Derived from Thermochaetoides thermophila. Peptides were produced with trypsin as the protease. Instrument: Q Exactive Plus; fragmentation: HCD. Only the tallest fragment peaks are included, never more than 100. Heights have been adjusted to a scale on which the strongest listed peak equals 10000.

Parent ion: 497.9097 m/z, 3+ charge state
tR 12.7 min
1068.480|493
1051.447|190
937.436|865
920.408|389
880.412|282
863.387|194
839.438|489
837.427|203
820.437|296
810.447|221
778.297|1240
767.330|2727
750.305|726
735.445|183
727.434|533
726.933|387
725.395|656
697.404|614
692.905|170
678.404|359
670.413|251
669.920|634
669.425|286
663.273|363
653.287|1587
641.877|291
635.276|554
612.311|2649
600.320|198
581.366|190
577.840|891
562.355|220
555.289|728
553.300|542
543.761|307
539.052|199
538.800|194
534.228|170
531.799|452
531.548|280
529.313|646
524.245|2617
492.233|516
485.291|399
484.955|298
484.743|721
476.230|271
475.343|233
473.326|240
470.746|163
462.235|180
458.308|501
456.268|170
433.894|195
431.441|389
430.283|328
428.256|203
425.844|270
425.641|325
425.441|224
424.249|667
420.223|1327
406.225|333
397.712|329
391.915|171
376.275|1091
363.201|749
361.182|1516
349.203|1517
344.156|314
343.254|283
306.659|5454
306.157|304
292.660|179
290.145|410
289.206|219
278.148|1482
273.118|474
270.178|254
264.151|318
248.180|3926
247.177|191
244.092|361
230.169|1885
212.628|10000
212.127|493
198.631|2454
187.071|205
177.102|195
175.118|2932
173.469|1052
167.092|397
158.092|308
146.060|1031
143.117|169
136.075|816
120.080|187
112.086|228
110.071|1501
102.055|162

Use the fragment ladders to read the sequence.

With m/z 497.9097 and charge 3+, the precursor has a neutral mass of 1490.707 Da.

Here is the y series, read from the C-terminus and starting from water plus a proton (19.018):
y1 175.118: +156.100 = R
y2 290.145: +115.027 = D
y3 361.182: +71.037 = A
y4 524.245: +163.063 = Y
y5 653.287: +129.042 = E
y6 767.330: +114.043 = N
y7 880.412: +113.082 = L/I
y8 937.436: +57.024 = G
y9 1068.480: +131.044 = M
Remainder from the last y ion to MH+: 423.23 = H(+57.02) with the terminal +229.16

b ladder (N-terminus first), start = proton (1.007):
b1 424.249: +423.242 = H(+57.02) with the terminal +229.16
b2 555.289: +131.040 = M
b3 612.311: +57.022 = G
b4 725.395: +113.084 = L/I
b5 839.438: +114.043 = N

Peptide: [TMT6plex]-H[Carbamidomethyl]MGLNEYADR | calculated mass: 1490.714 Da. The masses do not tell L from I, so that choice is not read from the ladders.

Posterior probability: 0.90
Annotation:
- 102.055: imm. E
- 110.071: imm. H
- 112.086: imm. R-17
- 136.075: imm. Y
- 158.092: y1-17
- 175.118: y1
- 187.071: internal-AD
- 212.628: b1^2
- 230.169: whole tag
- 244.092: internal-NE
- 273.118: y2-17
- 278.148: b2^2
- 290.145: y2
- 306.659: b3^2
- 344.156: y3-17
- 361.182: y3
- 363.201: b4^2
- 420.223: b5^2
- 424.249: b1
- 476.230: b6-17^2
- 484.743: b6^2
- 492.233: p-17^3
- 524.245: y4
- 555.289: b2
- 612.311: b3
- 635.276: y5-18
- 653.287: y5
- 697.404: a4
- 725.395: b4
- 750.305: y6-17
- 767.330: y6
- 839.438: b5
- 863.387: y7-17
- 880.412: y7
- 920.408: y8-17
- 937.436: y8
- 1051.447: y9-17
- 1068.480: y9